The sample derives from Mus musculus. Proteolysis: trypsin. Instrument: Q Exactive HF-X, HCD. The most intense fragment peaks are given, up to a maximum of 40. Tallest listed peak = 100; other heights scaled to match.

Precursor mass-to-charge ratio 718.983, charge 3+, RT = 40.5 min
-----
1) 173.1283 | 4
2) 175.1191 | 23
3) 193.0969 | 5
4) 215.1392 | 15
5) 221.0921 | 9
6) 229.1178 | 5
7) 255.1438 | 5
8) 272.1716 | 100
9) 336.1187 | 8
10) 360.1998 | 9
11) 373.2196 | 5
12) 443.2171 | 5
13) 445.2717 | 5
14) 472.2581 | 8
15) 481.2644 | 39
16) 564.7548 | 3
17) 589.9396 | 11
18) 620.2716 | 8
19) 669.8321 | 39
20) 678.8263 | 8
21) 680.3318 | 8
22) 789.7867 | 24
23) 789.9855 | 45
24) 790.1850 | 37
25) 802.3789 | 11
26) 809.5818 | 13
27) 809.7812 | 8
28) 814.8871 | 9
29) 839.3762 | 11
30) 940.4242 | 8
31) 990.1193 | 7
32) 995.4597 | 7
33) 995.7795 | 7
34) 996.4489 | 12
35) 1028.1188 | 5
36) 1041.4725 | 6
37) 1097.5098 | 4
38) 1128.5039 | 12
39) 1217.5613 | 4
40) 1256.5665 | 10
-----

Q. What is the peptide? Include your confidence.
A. YGDSEFTVQSTTGHCVHMR
Match confidence: very strong, 99%

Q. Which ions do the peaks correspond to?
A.
175.12 → y1
193.10 → a2
221.09 → b2
336.12 → b3
443.22 → y3
564.75 → y10(2+)
620.27 → y11-NH3(2+)
802.38 → y14(2+)
839.38 → y7
940.42 → y8
1041.47 → y9
1128.50 → y10
1256.57 → y11

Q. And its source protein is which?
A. Heterogeneous nuclear ribonucleoprotein F (Hnrnpf, Q9Z2X1), residues 276 to 294.

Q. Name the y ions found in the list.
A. y1, y3, y7, y8, y9, y10, y11 and y14.

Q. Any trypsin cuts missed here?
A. Zero.

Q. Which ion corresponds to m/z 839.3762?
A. The peak at m/z 839.3762 belongs to y7, i.e. the last 7 residues (GHCVHMR), charge 1+.